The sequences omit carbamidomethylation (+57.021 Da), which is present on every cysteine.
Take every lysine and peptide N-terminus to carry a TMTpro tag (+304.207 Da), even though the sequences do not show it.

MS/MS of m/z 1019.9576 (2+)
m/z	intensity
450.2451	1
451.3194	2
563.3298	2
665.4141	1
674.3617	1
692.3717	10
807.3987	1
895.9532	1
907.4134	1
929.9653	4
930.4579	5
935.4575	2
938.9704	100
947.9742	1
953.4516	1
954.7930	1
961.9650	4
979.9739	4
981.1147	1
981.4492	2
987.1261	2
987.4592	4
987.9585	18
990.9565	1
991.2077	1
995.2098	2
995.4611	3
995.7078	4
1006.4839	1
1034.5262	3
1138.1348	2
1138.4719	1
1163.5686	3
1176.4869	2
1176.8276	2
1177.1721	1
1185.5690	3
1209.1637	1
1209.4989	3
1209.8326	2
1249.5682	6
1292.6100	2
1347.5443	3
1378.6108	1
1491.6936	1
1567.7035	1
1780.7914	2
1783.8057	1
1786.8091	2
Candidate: S[+79.9663]QM[+15.9949]EEVQDELFQR
Confidence in the match: 99%
Molecular formula: C76[13C]7H133N20[15N]2O33PS
Theoretical neutral mass: 2037.9039 Da
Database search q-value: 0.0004
From protein: Epidermal growth factor receptor kinase substrate 8 (Eps8, Q08509)
Location: 684-696
Observed mass: 2037.901 Da
Peak labels: 450.2451: y3+, 563.3298: y4+, 692.3717: y5+, 807.3987: y6+, 935.4575: y7+, 1034.5262: y8+, 1163.5686: y9+, 1292.6100: y10+, 1567.7035: y12+, 1347.5443: b8+, 674.3617: y5-H2O+, 907.4134: b5-H3PO4+, 1006.4839: b6-H3PO4+, 1249.5682: b8-H3PO4+, 1378.6108: b9-H3PO4+, 1491.6936: b10-H3PO4+, 987.9585: precursor-CH4SO++

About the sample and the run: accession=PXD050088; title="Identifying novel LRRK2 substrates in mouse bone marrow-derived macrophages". The sample originates from Mus musculus. The sample: material: bone marrow-derived macrophages. The protease here was trypsin. Instrument and fragmentation method: Orbitrap Eclipse, CID.